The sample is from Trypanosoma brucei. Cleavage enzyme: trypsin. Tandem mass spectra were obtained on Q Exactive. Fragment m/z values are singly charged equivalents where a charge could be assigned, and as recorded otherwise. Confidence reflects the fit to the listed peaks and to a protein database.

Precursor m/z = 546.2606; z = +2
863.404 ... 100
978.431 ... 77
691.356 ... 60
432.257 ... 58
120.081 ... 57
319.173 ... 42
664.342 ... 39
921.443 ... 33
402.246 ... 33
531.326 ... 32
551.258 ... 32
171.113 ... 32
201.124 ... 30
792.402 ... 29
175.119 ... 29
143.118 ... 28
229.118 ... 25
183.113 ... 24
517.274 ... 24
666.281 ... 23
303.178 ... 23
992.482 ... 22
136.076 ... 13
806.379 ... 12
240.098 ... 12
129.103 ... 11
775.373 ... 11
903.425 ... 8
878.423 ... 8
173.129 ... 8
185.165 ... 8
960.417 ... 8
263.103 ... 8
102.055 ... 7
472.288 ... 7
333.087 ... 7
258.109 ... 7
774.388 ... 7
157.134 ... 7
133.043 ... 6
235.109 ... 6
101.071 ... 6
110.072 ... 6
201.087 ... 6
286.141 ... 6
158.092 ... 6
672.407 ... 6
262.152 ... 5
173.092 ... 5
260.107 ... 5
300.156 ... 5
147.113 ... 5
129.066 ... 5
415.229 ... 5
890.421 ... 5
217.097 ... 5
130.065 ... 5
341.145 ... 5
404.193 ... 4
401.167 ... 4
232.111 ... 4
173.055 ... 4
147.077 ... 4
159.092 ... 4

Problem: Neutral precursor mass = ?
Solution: 1090.507 Da, calculated as (m/z − 1.00728) × 2.

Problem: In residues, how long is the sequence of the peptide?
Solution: A total of 10 residues.

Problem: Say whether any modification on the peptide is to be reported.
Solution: Yes, it carries carbamidomethylation on C5.

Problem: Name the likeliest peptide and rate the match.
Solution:
1. LDGDC[Carbamidomethyl]VLGSR, 0.99

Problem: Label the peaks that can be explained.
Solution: immonium C(cam) 133.043, int. LG-CO 143.118, y1-NH3 158.092, int. LG 171.113, int. DG 173.055, y1 175.119, a2 201.124, b2 229.118, int. C[Carbamidomethyl]V-CO 232.111, int. C[Carbamidomethyl]V 260.107, y2 262.152, b3 286.141, y3 319.173, int. GDC[Carbamidomethyl] 333.087, b4 401.167, y4-NH3 415.229, y4 432.257, y5 531.326, y6 691.356, y7 806.379, y8 863.404, y9-H2O 960.417, y9 978.431

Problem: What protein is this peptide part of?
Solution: CCT-theta (Tb10.6k15.2330, Q38AE5), residues 202 to 211.

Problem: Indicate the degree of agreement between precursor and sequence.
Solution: Compared with the calculated m/z (546.2611), the error amounts to -1.0 ppm.

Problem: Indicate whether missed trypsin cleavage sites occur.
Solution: It has none.

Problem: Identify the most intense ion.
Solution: mz=863.404; ion=y8; description=the last 8 residues (GDCVLGSR), charge 1+